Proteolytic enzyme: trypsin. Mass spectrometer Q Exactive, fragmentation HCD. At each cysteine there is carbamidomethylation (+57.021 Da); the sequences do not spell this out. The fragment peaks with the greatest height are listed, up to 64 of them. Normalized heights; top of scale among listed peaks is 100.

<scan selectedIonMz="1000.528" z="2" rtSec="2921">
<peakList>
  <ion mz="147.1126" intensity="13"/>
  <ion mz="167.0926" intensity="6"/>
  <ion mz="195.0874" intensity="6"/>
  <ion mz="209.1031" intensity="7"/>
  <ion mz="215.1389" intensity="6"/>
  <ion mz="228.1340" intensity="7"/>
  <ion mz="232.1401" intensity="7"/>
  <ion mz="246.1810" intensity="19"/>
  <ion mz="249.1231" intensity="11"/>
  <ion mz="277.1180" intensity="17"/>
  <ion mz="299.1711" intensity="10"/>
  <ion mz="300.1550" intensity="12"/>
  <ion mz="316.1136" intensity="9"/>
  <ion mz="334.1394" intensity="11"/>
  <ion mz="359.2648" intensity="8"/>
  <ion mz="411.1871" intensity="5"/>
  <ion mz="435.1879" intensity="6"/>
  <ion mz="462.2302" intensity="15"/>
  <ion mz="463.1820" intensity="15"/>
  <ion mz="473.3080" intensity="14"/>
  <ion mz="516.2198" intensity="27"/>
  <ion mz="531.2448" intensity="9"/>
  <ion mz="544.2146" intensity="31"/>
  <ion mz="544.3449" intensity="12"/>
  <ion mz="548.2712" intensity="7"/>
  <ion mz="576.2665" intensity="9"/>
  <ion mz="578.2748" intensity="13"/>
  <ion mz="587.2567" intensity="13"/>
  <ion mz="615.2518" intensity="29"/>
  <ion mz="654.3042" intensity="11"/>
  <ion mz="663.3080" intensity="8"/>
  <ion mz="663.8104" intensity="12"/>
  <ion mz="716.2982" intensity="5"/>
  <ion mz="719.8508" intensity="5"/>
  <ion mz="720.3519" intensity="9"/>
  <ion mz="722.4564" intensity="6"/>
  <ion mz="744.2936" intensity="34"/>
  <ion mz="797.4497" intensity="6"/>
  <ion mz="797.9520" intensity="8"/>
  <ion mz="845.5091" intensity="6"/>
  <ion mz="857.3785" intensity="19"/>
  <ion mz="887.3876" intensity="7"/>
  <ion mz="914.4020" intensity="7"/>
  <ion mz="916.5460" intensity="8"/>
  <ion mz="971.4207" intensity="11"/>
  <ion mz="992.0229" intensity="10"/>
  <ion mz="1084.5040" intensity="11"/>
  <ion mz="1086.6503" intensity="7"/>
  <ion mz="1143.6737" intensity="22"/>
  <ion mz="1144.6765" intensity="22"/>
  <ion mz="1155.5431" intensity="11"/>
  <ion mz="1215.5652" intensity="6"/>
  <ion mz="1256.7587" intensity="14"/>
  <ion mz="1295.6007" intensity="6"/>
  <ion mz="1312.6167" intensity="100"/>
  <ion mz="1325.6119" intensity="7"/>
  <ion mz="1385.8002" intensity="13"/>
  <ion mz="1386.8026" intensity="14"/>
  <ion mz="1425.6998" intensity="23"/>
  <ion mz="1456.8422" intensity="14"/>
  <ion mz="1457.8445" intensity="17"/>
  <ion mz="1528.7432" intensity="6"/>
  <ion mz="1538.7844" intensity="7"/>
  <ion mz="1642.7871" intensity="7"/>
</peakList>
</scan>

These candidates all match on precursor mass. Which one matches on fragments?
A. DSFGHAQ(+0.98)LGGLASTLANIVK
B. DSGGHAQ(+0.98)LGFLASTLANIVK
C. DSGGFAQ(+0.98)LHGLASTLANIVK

Answer: A (DSFGHAQ(+0.98)LGGLASTLANIVK). A count of matched b and y ions gives 22 for A, 11 for B and 13 for C.

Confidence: 0.99
Assignments: 744.2936: b(7), 544.2146: b(5), 615.2518: b(6), 516.2198: a(5), 1144.6765: y(12) 13C, 1143.6737: y(12), 246.1810: y(2), 857.3785: b(8), 1457.8445: y(15) 13C, 473.3080: y(4), 1256.7587: y(13), 1386.8026: y(14) 13C, 1456.8422: y(15), 1385.8002: y(14), 147.1126: y(1), 587.2567: a(6), 578.2748: b(12)^2, 300.1550: int(Q(+0.98)LG), 544.3449: y(5), 663.8104: b(14)-H2O^2 13C, 1084.5040: b(11), 971.4207: b(10), 1155.5431: b(12), 299.1711: int(LAN), 720.3519: b(15)-H2O^2 13C, 916.5460: y(9), 797.9520: y(16)^2 13C, 359.2648: y(3), 663.3080: b(14)-H2O^2, 209.1031: int(HA), 1086.6503: y(11), 914.4020: b(9), 228.1340: int(NI), 1325.6119: b(14)-H2O, 797.4497: y(16)^2, 845.5091: y(8), 167.0926: int(GH-CO), 215.1389: int(TL), 195.0874: int(GH), 719.8508: b(15)-H2O^2, 716.2982: a(7)